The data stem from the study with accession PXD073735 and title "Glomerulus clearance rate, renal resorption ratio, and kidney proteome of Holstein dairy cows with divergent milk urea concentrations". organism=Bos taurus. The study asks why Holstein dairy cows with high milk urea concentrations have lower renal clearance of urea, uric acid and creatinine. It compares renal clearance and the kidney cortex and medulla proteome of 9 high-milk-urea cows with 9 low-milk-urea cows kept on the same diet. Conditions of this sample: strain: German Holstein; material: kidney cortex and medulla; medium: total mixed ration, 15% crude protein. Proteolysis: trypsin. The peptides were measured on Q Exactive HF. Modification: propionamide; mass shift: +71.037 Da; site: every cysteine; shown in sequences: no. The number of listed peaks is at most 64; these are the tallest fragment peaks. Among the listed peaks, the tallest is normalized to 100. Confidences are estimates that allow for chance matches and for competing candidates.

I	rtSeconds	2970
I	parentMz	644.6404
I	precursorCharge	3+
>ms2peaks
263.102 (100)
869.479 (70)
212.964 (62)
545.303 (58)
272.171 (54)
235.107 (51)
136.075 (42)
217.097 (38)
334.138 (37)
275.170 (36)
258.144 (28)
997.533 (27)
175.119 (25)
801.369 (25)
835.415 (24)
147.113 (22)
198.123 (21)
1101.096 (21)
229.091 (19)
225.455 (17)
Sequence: FDAMSM(ox)HVQPQVAAQQK
Estimated probability: 0.60
Close rivals: FDAM(ox)SMHVQPQVAAQQK (prob. 0.30)
Positional isomers that this scan does not fully resolve.
From protein: Villin-1 (VIL1, Q3SZP7)
Species: Bos taurus
Annotated peaks, assuming the first: 147.113: y1; 235.107: a2; 258.144: y2-NH3; 263.102: b2; 275.170: y2; 334.138: b3; 545.303: y5; 835.415: y15²⁺; 869.479: y8; 997.533: y9